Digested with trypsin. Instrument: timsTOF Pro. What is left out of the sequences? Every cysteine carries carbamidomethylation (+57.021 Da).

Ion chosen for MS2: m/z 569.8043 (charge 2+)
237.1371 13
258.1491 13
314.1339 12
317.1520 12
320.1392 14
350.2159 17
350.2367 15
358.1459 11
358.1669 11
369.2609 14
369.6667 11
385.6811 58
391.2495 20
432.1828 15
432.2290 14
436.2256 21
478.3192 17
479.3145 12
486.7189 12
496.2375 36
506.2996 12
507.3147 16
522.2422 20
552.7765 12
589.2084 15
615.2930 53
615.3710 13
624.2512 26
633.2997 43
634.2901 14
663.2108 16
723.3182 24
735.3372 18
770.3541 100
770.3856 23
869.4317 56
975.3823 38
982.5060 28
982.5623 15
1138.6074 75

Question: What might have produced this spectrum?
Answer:
* GVIVHHGYEK (0.99)

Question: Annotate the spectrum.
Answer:
m/z 496.24: y4
m/z 633.30: y5 +H
m/z 317.15: y5²⁺
m/z 770.35: y6 +H
m/z 385.68: y6²⁺
m/z 982.51: y8 +IV
m/z 432.23: b8²⁺
m/z 350.22: internal IVH